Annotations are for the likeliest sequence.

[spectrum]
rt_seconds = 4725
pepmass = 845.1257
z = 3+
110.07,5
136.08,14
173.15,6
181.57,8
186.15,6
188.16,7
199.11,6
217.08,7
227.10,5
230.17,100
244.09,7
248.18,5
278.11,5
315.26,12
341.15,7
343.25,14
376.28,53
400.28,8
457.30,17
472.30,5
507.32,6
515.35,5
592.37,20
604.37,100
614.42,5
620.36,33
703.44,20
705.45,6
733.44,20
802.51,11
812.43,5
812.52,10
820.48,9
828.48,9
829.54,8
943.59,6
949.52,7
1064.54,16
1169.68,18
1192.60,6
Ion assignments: 376.28 (y1), 829.54 (y5), 943.59 (y6), 472.30 (y6^2+), 1169.68 (y8), 343.25 (b1), 400.28 (b2), 457.30 (b3), 620.36 (b4), 733.44 (b5), 820.48 (b6), 949.52 (b7), 1064.54 (b8), 1192.60 (b9), 515.35 (y2-NH3), 614.42 (y3-NH3), 812.52 (y5-NH3), 315.26 (a1), 592.37 (a4), 705.45 (a5), 199.11 (TP internal), 217.08 (SE internal), 227.10 (PE internal), 244.09 (DQ internal), 278.11 (GGY internal), 341.15 (PEN internal), 136.08 (imm. Y), 230.17 (intact tag)
Rank 1: [TMT6plex]-LGGYLSEDQATPENPTVRK[TMT6plex] (prob. 0.99)
Modified residues: a TMT 6/10/11-plex tag on the N-terminus and a TMT 6/10/11-plex tag on K19
Precursor mass error: -1.5 ppm
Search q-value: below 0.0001
Protein match: DnaJ heat shock protein family (Hsp40) member C13 (Dnajc13, D4AFX7)
Location: 1594-1612
Neutral mass: 2532.355 Da

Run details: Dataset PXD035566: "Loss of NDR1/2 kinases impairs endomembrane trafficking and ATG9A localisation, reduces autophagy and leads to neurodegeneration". The analysed material came from Mus musculus. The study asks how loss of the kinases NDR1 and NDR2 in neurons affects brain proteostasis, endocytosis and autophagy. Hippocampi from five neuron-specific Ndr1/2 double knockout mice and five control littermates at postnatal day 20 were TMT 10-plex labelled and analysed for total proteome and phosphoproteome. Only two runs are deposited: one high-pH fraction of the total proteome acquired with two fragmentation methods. The sample: strain: C57BL/6J background; material: hippocampus; time: postnatal day 20; extract: total proteome (phospho-enrichment flow-through), high-pH reversed-phase fraction; tmt mix: 5 control and 5 Ndr1/2 double knockout hippocampi; fraction: high-pH fraction 4. Proteins were digested with trypsin. Spectra from Orbitrap Eclipse, fragmentation method HCD.